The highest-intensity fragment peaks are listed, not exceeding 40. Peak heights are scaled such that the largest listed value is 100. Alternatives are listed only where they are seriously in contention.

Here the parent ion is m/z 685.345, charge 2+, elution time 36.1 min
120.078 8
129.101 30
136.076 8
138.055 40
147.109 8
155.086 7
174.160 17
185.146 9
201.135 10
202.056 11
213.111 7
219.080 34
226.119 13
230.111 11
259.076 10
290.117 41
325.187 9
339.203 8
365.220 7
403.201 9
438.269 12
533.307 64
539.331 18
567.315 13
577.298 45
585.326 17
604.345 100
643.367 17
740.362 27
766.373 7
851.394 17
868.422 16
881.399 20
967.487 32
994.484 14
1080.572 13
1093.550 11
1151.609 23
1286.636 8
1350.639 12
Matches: {"AM(+15.99)ALVQYPDFAK": "high"}
Mods: oxidation on M2
Share of listed intensity explained: 43%
Bonds covered: 7 of 11
Peptide ends: one end was not made by the enzyme
Fragment assignments: [(129.101, "y1-H2O"), (136.076, "immonium Y"), (219.080, "b2"), (226.119, "b3-CH4SO"), (290.117, "b3"), (339.203, "b4-CH4SO"), (365.220, "y3"), (403.201, "b4"), (438.269, "b5-CH4SO"), (577.298, "y5"), (740.362, "y6"), (851.394, "y7-NH3"), (868.422, "y7"), (967.487, "y8"), (1080.572, "y9"), (1151.609, "y10")]

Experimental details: Digestion protease: trypsin.